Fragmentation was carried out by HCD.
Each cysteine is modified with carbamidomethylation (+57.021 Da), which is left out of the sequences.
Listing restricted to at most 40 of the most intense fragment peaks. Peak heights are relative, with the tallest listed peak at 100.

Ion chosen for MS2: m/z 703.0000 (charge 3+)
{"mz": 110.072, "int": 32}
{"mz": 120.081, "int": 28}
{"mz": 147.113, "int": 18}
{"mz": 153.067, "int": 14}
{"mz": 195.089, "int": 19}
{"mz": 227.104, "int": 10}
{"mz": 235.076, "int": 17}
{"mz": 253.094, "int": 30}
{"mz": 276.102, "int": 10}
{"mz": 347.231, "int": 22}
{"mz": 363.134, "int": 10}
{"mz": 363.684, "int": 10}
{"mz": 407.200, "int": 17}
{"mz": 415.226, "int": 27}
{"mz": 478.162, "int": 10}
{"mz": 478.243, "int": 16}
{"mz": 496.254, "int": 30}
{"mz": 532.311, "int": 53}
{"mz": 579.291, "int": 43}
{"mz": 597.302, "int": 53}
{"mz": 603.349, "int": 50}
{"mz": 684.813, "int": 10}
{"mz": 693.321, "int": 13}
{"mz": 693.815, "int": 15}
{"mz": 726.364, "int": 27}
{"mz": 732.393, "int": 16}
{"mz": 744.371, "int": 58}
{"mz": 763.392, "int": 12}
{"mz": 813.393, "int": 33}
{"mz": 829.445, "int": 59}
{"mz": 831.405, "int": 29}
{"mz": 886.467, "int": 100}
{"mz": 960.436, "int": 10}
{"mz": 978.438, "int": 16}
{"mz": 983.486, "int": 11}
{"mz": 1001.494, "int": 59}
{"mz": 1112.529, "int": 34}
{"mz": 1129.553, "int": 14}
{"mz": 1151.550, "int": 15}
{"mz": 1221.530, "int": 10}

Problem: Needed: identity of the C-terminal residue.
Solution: Residue: lysine (K).

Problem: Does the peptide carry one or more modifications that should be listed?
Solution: Yes - oxidation on M9.

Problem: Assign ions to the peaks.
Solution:
ion	m/z
y1	147.113
y3	347.231
y5	532.311
y6	603.349
y7	732.393
y8	829.445
y8^2	415.226
y9	886.467
y10	1001.494
y11	1129.553
b2	195.089
b5	496.254
b6	597.302
b7	744.371
b8	831.405
b9	978.438
b11	1221.530
y10-18	983.486
y11-17	1112.529
b5-18	478.243
b6-18	579.291
b7-18	726.364
b7-18^2	363.684
b8-18	813.393
b8-18^2	407.200
b9-18	960.436
internal-PE	227.104
internal-SM[+15.9949]	235.076
internal-M[+15.9949]Q	276.102
internal-SM[+15.9949]Q	363.134
internal-SM[+15.9949]QD	478.162
imm. H	110.072
imm. F	120.081

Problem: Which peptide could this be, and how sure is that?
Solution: HGTSLTFSM[+15.9949]QDGPEAGQTVK
Match confidence: 99%

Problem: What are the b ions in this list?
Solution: b2, b5, b6, b7, b8, b9 and b11.

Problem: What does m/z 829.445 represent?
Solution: At m/z 829.445 the ion is y8, which denotes the last 8 residues (PEAGQTVK), charge 1+.